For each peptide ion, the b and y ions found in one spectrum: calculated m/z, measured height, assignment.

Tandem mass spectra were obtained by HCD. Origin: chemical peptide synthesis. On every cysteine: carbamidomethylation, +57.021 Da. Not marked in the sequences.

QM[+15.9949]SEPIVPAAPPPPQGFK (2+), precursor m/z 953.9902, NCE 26
147.1128 0.01 [y1]
276.1013 0.08 [b2]
294.1812 0.01 [y2]
351.2027 0.01 [y3]
363.1333 0.02 [b3]
492.1759 0.22 [b4]
553.8033 0.03 [y11^2]
576.3140 0.03 [y5]
589.2286 0.01 [b5]
603.3375 0.01 [y12^2]
673.3668 0.09 [y6]
702.3127 0.07 [b6]
708.4059 0.01 [y14^2]
770.4196 0.11 [y7]
801.3811 0.26 [b7]
867.4723 0.68 [y8]
938.5094 0.07 [y9]
1009.5466 0.02 [y10]
1040.5081 0.09 [b10]
1106.5994 1.00 [y11]
1137.5609 0.01 [b11]
1205.6677 0.13 [y12]
1318.7518 0.01 [y13]
1331.6664 0.01 [b13]
1415.8046 0.28 [y14]
1631.8792 0.03 [y16]

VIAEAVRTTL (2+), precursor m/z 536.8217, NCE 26
132.1019 0.02 [y1]
213.1598 0.30 [b2]
233.1496 0.01 [y2]
284.1969 0.07 [b3]
330.7056 0.01 [y6^2]
334.1973 0.01 [y3]
395.2269 0.01 [y7^2]
413.2395 0.03 [b4]
420.7505 0.01 [b8^2]
430.7455 0.02 [y8^2]
471.2744 0.01 [b9^2]
484.2766 0.02 [b5]
487.2875 0.02 [y9^2]
490.2984 0.06 [y4]
583.3450 0.01 [b6]
589.3668 0.09 [y5]
660.4039 0.19 [y6]
739.4461 0.02 [b7]
789.4465 0.18 [y7]
840.4938 0.02 [b8]
860.4836 1.00 [y8]
941.5414 0.01 [b9]
973.5677 0.05 [y9]

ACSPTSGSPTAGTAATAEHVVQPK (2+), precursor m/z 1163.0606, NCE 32
232.0750 0.08 [b2]
244.1656 0.39 [y2]
319.1071 0.15 [b3]
372.2242 0.12 [y3]
471.2926 0.17 [y4]
570.3610 0.08 [y5]
604.2396 0.06 [b6]
661.2610 0.08 [b7]
707.4199 0.21 [y6]
748.2930 0.19 [b8]
789.4177 0.20 [y16^2]
832.9338 0.05 [y17^2]
836.4625 0.16 [y7]
904.9605 0.08 [y19^2]
907.4996 0.16 [y8]
1004.0107 0.51 [y21^2]
1017.4306 0.05 [b11]
1047.5267 0.16 [y22^2]
1079.5844 0.18 [y10]
1150.6215 0.22 [y11]
1251.6692 0.18 [y12]
1308.6907 0.45 [y13]
1379.7278 0.23 [y14]
1480.7754 0.08 [y15]
1577.8282 1.00 [y16]
1664.8602 0.12 [y17]
1721.8817 0.16 [y18]
1808.9137 0.13 [y19]

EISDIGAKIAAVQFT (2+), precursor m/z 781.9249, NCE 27
120.0655 0.19 [y1]
243.1339 0.28 [b2]
267.1339 1.00 [y2]
330.1660 0.06 [b3]
395.1925 0.33 [y3]
445.1929 0.45 [b4]
494.2609 0.06 [y4]
499.7795 0.03 [b10^2]
535.2980 0.12 [b11^2]
558.2770 0.20 [b5]
565.2980 0.04 [y5]
584.8323 0.17 [b12^2]
615.2985 0.07 [b6]
636.3351 0.03 [y6]
648.8615 0.22 [b13^2]
686.3356 0.17 [b7]
722.3958 0.19 [b14^2]
814.4305 0.06 [b8]
877.5142 0.07 [y8]
927.5146 0.22 [b9]
948.5513 0.07 [y9]
998.5517 0.25 [b10]
1005.5728 0.39 [y10]
1069.5887 0.45 [b11]
1118.6569 0.07 [y11]
1168.6572 0.57 [b12]
1233.6837 0.06 [y12]
1296.7158 0.48 [b13]
1320.7158 0.16 [y13]

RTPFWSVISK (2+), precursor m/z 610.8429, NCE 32
147.1128 0.36 [y1]
234.1448 1.00 [y2]
258.1561 0.06 [b2]
344.6819 0.03 [b5^2]
347.2289 0.30 [y3]
388.1979 0.10 [b6^2]
437.7321 0.03 [b7^2]
446.2973 0.05 [y4]
482.2686 0.02 [y8^2]
494.2742 0.02 [b8^2]
502.2773 0.07 [b4]
532.7924 0.01 [y9^2]
533.3293 0.07 [y5]
537.7902 0.05 [b9^2]
688.3566 0.12 [b5]
719.4086 0.03 [y6]
775.3886 0.32 [b6]
866.4771 0.02 [y7]
874.4570 0.80 [b7]
963.5298 0.05 [y8]
987.5411 0.49 [b8]
1064.5775 0.02 [y9]
1074.5731 0.18 [b9]

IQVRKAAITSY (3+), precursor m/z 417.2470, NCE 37
182.0812 1.00 [y1]
242.1499 0.21 [b2]
269.1132 0.20 [y2]
384.2480 0.06 [b7^2]
497.3195 0.08 [b4]
625.4144 0.04 [b5]
696.4515 0.10 [b6]
767.4886 0.24 [b7]

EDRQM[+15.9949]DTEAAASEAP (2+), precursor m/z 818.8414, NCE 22
116.0706 0.09 [y1]
187.1077 0.16 [y2]
316.1503 0.02 [y3]
403.1823 0.05 [y4]
474.2195 0.03 [y5]
546.7167 0.05 [b9^2]
582.2353 0.18 [b10^2]
617.7538 0.29 [b11^2]
661.2699 0.13 [b12^2]
725.7912 0.42 [b13^2]
761.3098 1.00 [b14^2]
791.2988 0.02 [b6]
892.3465 0.03 [b7]
1021.3891 0.04 [b8]
1092.4263 0.06 [b9]
1163.4634 0.12 [b10]
1234.5005 0.17 [b11]
1321.5325 0.03 [b12]
1450.5751 0.11 [b13]
1521.6122 0.05 [b14]

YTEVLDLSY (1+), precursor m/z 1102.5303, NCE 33
182.0812 0.03 [y1]
265.1183 0.34 [b2]
269.1132 0.15 [y2]
382.1973 0.04 [y3]
394.1609 1.00 [b3]
493.2293 0.60 [b4]
497.2242 0.02 [y4]
606.3134 0.13 [b5]
610.3083 0.02 [y5]
721.3403 0.25 [b6]
834.4244 0.03 [b7]
921.4564 0.01 [b8]

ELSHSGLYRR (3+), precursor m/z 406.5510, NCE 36
175.1190 0.63 [y1]
243.1339 0.01 [b2]
247.6453 0.01 [y3^2]
332.6981 0.21 [y5^2]
376.2141 1.00 [y6^2]
444.7436 0.27 [y7^2]
488.2596 0.72 [y8^2]
494.2834 0.05 [y3]
544.8016 0.05 [y9^2]
664.3889 0.07 [y5]
751.4210 0.18 [y6]